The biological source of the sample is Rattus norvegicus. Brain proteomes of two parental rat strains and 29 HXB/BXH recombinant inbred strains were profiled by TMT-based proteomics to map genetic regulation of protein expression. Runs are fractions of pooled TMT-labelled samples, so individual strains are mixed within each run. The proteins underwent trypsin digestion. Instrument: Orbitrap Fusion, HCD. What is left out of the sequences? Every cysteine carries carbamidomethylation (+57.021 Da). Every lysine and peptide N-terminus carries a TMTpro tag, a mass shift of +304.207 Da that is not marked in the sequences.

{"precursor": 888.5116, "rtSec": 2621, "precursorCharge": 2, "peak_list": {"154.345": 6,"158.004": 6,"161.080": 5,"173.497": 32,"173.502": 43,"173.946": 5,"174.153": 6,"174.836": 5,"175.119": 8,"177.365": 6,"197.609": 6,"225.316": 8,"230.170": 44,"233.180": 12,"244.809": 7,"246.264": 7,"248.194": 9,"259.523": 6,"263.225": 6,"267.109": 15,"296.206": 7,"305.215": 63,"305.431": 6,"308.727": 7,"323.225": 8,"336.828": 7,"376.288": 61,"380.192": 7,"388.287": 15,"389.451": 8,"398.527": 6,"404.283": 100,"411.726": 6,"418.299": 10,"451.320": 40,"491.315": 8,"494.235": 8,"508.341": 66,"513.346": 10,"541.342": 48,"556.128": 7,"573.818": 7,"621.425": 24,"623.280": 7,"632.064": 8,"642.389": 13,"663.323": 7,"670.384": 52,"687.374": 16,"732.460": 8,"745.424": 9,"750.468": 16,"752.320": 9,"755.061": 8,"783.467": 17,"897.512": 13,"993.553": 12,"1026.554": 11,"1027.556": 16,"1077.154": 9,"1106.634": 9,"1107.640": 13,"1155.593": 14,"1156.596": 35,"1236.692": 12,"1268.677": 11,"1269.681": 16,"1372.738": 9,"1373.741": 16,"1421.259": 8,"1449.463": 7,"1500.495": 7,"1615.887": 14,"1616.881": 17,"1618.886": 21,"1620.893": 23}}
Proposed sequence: VHELNEEIGK, secure, 99%
PTMs: only the fixed ones; Explained intensity: 54%; Neutral mass: 1775.009 Da; Stretches of unproven order: none
Matched peaks: 404.283 (b1), 508.341 (y2), 305.215 (cleaved tag), 376.288 (a1), 670.384 (b3), 541.342 (b2), 451.320 (y1), 621.425 (y3), 783.467 (b4), 1269.681 (b8+i), 750.468 (y4), 267.109 (internal HE), 1155.593 (b7), 897.512 (b5), 642.389 (a3), 1107.640 (y7+i), 993.553 (y6), 1268.677 (b8), 1026.554 (b6), 513.346 (a2), 1106.634 (y7), 1372.738 (y9), 494.235 (internal HELN), 491.315 (y2-NH3), 732.460 (y4-H2O), 380.192 (internal HEL)